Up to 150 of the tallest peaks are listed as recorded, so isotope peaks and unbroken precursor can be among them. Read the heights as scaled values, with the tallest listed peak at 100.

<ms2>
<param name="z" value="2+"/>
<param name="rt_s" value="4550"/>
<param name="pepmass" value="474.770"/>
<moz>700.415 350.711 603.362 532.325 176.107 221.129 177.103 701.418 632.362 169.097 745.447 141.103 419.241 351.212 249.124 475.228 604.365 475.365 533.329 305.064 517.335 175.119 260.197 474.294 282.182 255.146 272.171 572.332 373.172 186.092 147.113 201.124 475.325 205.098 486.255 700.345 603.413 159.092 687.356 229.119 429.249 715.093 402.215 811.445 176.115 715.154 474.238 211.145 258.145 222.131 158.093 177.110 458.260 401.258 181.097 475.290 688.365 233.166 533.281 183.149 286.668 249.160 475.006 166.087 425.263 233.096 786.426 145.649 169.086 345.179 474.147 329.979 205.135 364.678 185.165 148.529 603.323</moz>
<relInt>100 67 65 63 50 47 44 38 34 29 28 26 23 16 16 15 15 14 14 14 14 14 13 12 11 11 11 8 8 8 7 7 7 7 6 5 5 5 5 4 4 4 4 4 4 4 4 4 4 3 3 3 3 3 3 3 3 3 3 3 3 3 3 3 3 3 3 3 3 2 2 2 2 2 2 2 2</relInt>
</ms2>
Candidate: FTPALFPR (prob. 0.99)
Modifications: none
Chemical formula: C47H69N11O10
Calculated monoisotopic mass: 947.5229 Da
Explained intensity: 58%
Organism: Mus musculus
Precursor neutral mass: 947.525 Da
Peptide ends: one end was not made by the enzyme
Annotation:
y1 +R 175.119
y2 +P 272.171
y3 +F 419.241
y4 +L 532.325
y5 +A 603.362
y6 +P 700.415
y6²⁺ 350.711
b2 +FT 249.124
y1-NH3 158.093
y2-NH3 255.146
y3-NH3 402.215
a2 221.129
int PA-CO 141.103
int PA 169.097
int PAL 282.182
int PALF 429.249
a2 isotope 222.131
y6²⁺ isotope 351.212
y4 isotope 533.329
y5 isotope 604.365
y6 isotope 701.418

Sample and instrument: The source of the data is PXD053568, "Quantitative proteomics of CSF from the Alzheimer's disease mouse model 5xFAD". Organism: Mus musculus. The sample: material: cerebrospinal fluid. Protein cleavage by trypsin. Instrument: Q Exactive HF, HCD.